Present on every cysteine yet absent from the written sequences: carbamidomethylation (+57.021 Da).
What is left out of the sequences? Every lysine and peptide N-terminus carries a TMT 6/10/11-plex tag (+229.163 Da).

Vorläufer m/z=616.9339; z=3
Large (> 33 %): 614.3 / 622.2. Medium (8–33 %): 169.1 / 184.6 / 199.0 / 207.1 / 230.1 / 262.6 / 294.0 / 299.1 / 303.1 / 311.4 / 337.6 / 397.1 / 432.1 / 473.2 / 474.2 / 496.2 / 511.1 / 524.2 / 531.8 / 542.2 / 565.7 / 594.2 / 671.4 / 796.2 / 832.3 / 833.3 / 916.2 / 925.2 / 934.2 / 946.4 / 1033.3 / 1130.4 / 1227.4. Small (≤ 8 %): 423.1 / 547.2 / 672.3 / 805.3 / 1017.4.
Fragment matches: -
Plausible peptides: no confident match

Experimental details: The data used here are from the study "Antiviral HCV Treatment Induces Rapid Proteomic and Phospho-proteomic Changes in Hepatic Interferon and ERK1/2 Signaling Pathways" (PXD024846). organism=Homo sapiens. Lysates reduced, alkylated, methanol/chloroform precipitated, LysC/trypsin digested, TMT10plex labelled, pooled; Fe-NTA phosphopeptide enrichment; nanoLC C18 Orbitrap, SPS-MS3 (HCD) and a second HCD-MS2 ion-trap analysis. Sample details: material: liver biopsy; clinical group: chronic hepatitis C virus infection; treatment: before and after direct-acting antiviral therapy mixed in TMT plex. Mass spectrometer: Orbitrap Fusion. Low-resolution MS/MS; allow 0.5 m/z on fragment masses.